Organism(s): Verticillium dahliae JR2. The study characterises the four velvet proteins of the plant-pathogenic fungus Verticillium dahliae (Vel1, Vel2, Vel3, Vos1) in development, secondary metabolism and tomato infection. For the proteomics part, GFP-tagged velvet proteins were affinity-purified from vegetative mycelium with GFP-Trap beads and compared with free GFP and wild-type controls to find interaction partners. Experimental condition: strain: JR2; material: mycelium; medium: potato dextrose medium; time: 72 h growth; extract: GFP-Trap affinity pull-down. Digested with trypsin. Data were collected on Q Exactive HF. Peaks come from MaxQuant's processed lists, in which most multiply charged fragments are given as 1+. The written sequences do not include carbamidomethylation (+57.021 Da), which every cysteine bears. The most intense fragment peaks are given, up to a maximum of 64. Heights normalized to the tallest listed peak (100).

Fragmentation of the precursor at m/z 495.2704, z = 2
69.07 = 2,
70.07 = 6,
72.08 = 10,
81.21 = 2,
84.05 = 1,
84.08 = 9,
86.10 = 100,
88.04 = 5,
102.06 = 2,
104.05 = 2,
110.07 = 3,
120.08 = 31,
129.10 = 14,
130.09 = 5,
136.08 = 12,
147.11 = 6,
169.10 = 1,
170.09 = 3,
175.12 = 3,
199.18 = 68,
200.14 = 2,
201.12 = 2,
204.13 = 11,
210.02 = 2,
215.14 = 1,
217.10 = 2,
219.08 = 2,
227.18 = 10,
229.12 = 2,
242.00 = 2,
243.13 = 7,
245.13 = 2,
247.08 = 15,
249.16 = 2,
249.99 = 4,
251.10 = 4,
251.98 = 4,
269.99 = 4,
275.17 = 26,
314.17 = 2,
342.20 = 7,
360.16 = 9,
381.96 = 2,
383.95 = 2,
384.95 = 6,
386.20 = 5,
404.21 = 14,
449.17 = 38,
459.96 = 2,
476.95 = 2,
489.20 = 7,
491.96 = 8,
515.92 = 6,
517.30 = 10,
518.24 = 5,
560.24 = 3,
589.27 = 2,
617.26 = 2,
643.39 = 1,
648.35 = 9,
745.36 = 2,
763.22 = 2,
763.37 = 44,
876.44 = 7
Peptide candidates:
1. LIDMLEAGK (99%)
PTMs: none
Monoisotopic mass: 988.5263 Da
Mass error: -0.1 ppm
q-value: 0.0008
From protein: RNA helicase (BJF96_g1874, A0A2J8EDI3)
Location: 273-281
Organism: Verticillium dahliae
Precursor neutral mass: 988.526 Da
Order not fixed by the main ion series: none
Peak labels: 86.10 is immonium L/I; 199.18 is a2; 763.37 is y7; 275.17 is y3; 247.08 is int. DM; 404.21 is y4; 129.10 is y1-H2O; 204.13 is y2; 227.18 is b2; 517.30 is y5; 360.16 is int. IDM; 648.35 is y6; 84.08 is immonium K-NH3; 489.20 is int. DMLE; 342.20 is b3; 876.44 is y8; 243.13 is int. LE; 147.11 is y1; 130.09 is y1-NH3; 88.04 is immonium D; 386.20 is y4-H2O; 229.12 is int. ID; 102.06 is immonium E; 104.05 is immonium M; 201.12 is int. ID-CO; 314.17 is int. LEA; 219.08 is int. DM-CO; 745.36 is y7-H2O; 245.13 is int. ML; 84.05 is immonium E-H2O; 215.14 is int. LE-CO